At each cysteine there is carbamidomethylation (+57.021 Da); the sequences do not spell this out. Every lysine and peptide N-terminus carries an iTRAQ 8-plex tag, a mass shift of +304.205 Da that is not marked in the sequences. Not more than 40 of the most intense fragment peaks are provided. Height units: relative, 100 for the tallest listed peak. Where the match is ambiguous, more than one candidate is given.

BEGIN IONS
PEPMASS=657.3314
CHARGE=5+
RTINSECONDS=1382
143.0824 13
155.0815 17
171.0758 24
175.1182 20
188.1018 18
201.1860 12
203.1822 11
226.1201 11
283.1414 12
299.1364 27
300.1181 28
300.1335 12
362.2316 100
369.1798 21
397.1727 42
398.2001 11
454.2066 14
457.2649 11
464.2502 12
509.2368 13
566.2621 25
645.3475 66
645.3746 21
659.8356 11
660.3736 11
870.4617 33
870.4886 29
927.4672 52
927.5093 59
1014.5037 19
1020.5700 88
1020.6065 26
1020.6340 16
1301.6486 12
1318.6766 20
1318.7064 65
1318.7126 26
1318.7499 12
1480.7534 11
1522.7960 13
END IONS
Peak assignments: none made
Assignment: unknown

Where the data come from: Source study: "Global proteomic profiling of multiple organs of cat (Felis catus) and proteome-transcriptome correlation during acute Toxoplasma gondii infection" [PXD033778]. Sample organism: Felis catus. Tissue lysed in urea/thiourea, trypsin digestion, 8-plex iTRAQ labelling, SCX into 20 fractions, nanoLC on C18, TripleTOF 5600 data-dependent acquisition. The sample: time: 7 days post-infection. The enzyme used for digestion was trypsin. Instrument used: TripleTOF 5600.